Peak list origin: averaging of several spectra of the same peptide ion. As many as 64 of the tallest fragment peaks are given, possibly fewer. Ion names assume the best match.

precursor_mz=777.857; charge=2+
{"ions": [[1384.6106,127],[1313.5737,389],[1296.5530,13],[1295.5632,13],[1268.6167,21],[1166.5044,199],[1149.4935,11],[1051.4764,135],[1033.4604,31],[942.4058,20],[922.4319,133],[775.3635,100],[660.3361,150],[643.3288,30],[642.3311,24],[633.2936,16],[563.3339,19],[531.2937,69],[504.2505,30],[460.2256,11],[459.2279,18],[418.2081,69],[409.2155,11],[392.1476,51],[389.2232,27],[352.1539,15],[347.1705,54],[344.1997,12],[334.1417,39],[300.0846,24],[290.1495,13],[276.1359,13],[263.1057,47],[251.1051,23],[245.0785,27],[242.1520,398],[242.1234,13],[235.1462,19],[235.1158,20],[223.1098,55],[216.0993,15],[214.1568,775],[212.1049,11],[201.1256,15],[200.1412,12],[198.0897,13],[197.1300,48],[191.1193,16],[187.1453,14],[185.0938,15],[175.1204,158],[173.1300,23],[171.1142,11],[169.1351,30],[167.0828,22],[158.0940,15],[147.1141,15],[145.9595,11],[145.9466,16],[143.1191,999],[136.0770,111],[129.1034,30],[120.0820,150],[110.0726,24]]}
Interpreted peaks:
m/z 175.1204: y1 +R
m/z 290.1495: y2 +D
m/z 347.1705: y3 +G
m/z 418.2081: y4 +A
m/z 531.2937: y5 +L
m/z 660.3361: y6 +E
m/z 775.3635: y7 +D
m/z 922.4319: y8 +F
m/z 1051.4764: y9 +E
m/z 1166.5044: y10 +D
m/z 1313.5737: y11 +F
m/z 1384.6106: y12 +A
m/z 171.1142: b1 +[Carbamidomethyl]-L
m/z 242.1520: b2 +A
m/z 389.2232: b3 +F
m/z 504.2505: b4 +D
m/z 633.2936: b5 +E
m/z 158.0940: y1-NH3
m/z 642.3311: y6-H2O
m/z 1033.4604: y9-H2O
m/z 1295.5632: y11-H2O
m/z 1296.5530: y11-NH3
m/z 143.1191: a1
m/z 214.1568: a2
m/z 245.0785: DE internal
m/z 263.1057: FD internal
m/z 334.1417: AFD internal
m/z 392.1476: FDE internal
m/z 120.0820: immonium F
Interpretation: [Carbamidomethyl]-LAFDEFDELAGDR (0.99)
Mods: carbamidomethylation on the N-terminus
Formula: C68H99N17O25
Calculated monoisotopic mass: 1553.6998 Da
Protein: Acetyl-coenzyme A carboxylase carboxyl transferase subunit alpha (accA, P0ABD5)
Position in protein: 81-93
Taxon: Escherichia coli

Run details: Species sampled: Escherichia coli. Fragmentation | HCD.